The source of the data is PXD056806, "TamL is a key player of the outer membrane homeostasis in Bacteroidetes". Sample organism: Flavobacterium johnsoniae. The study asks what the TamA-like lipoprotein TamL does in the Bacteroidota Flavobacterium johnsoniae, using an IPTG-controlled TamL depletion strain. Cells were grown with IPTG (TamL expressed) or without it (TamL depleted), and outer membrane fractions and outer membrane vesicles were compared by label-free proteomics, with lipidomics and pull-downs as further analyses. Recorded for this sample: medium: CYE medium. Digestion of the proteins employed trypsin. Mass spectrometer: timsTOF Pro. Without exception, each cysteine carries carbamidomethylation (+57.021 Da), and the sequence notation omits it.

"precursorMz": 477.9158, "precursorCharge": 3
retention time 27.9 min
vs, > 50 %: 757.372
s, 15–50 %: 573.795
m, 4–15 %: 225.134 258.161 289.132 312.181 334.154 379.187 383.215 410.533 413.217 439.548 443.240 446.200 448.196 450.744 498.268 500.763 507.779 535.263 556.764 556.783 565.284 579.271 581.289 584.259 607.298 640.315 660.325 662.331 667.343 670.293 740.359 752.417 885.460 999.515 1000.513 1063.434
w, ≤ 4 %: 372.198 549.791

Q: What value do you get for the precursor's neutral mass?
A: From (m/z − 1.00728) × 3 we get 1430.726 Da.

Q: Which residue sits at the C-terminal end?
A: Arginine (R)

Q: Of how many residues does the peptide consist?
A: 11 residues in total.

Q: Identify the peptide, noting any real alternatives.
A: VWFNKPYNAHR
Est. probability: 99%

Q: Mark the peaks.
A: y2 (312.181), y3 (383.215), y5 (660.325), y6 (757.372), y6^2+ (379.187), y7 (885.460), y7^2+ (443.240), y8 (999.515), y9^2+ (573.795), y6-17 (740.359), y9-17^2+ (565.284), a2 (258.161), internal WF (334.154), internal WFN (448.196), y8 isotope (1000.513)